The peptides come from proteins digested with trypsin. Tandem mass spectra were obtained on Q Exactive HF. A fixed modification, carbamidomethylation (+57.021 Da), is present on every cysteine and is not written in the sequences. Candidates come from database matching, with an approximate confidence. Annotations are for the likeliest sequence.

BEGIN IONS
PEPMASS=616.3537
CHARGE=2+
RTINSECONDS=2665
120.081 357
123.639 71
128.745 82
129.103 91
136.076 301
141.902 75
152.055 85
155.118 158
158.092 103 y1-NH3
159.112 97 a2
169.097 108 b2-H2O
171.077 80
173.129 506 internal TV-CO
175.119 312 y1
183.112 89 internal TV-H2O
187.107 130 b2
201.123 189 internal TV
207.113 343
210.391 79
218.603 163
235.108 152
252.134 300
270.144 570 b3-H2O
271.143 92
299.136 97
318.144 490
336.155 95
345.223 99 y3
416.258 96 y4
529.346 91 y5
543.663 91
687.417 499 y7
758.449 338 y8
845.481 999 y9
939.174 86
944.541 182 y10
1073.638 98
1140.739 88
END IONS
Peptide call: VSTVSAGTLAGLR (confidence 0.99)
Elemental formula: C52H94N16O18; Calculated mass: 1230.6932 Da; Share of listed intensity explained: 56%; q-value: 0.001; Organism: Planoprotostelium fungivorum; Observed mass: 1230.693 Da; Cleavage: one end was not made by the enzyme